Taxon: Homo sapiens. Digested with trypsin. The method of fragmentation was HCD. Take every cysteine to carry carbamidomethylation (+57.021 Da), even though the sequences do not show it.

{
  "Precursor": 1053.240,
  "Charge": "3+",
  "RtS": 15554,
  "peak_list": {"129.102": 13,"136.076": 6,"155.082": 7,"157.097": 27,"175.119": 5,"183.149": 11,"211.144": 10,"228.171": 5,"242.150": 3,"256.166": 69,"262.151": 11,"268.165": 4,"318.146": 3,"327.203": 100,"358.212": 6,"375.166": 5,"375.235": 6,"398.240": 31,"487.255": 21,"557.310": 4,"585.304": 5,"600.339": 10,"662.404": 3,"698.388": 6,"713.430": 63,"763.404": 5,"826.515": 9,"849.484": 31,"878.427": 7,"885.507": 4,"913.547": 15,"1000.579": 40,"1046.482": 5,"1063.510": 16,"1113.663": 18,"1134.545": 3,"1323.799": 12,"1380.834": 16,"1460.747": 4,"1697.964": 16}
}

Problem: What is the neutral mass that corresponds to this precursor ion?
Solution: 3156.698 Da = 3 × (m/z − 1.00728).

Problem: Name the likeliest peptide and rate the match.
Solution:
  [+43.0058]-LVAAPLFELYDNAPGYGPIISSLPQLLSR (0.99)

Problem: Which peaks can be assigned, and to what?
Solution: a1 at 129.102; immonium Y at 136.076; int(PG) at 155.082; b1 at 157.097; y1 at 175.119; int(PL-28) at 183.149; int(PL) at 211.144; a2 at 228.171; int(QL) at 242.150; b2 at 256.166; y2 at 262.151; int(GPI) at 268.165; int(PGY) at 318.146; b3 at 327.203; y3-17 at 358.212; int(PGYG) at 375.166; y3 at 375.235; b4 at 398.240; int(PLFE) at 487.255; int(PGYGPI) at 585.304; int(PLFEL) at 600.339; y12^2+ at 662.404; y6 at 713.430; int(PLFELY) at 763.404; y7 at 826.515; y16^2+ at 849.484; y8 at 913.547; y9 at 1000.579; y10 at 1113.663; y12 at 1323.799; y13 at 1380.834; b13 at 1460.747; y16 at 1697.964

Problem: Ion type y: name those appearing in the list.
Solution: y1, y2, y3, y6, y7, y8, y9, y10, y12, y13 and y16.